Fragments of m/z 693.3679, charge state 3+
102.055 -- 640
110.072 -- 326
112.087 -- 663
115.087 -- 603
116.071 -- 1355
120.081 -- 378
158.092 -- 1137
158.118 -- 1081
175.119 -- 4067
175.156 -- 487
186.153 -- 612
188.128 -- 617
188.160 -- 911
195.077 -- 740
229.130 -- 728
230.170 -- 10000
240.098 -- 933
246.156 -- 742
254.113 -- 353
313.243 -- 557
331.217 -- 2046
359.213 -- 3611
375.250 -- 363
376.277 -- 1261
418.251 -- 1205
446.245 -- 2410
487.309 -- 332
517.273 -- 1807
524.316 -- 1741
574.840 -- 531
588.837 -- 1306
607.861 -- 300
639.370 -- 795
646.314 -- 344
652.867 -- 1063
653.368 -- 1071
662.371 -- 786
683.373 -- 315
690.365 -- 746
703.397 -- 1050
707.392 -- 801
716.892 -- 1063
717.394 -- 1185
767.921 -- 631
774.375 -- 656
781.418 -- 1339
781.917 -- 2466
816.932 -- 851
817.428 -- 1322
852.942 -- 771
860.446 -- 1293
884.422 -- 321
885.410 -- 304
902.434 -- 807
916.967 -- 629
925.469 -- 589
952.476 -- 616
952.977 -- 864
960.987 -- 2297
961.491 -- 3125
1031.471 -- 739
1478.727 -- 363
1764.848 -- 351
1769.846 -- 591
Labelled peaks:
- Imm-E, 102.055
- Imm-R-NH3, 112.087
- Imm-F, 120.081
- y1-NH3, 158.092
- y1, 175.119
- y2-NH3, 229.130
- tag ion, 230.170
- y2, 246.156
- a1, 331.217
- b1, 359.213
- a2, 418.251
- b2, 446.245
- int K[TMT6plex]E, 487.309
- y4, 517.273
- b5^2, 524.316
- b6^2, 588.837
- y5, 646.314
- b7^2, 652.867
- b7^2 M+1, 653.368
- a4, 662.371
- b4, 690.365
- b8^2, 716.892
- b8^2 M+1, 717.394
- y6, 774.375
- b9^2, 781.418
- b9^2 M+1, 781.917
- y11^2, 816.932
- y11^2 M+1, 817.428
- b10^2, 852.942
- y12^2, 860.446
- y7-H2O, 884.422
- y7-NH3, 885.410
- y7, 902.434
- b11^2, 916.967
- y8, 1031.471
Likeliest peptide: [TMT6plex]-ESPFK[TMT6plex]EQQEE[Methyl]QAR
Confidence: strong, 90%
Alternative assignments: n/a
Formula: C84[13C]8H146N22[15N]2O30; Bond coverage: 11 of 12; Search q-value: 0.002; Protein's organism: Mus musculus; Measured neutral mass: 2077.082 Da; Order not shown by the fragments: P3-F4

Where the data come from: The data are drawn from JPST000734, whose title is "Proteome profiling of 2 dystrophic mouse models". Source species: Mus musculus. Recorded for this sample: strain: C57BL/6 background; material: tibialis anterior muscle; health: mixed: healthy and Duchenne muscular dystrophy models; multiplexed genotypes: wild type, mdx, mdx52 (3 mice each); fraction: IEF fraction 65. Peptides were generated by digestion with trypsin. Tandem mass spectra were obtained on Q Exactive by means of HCD fragmentation.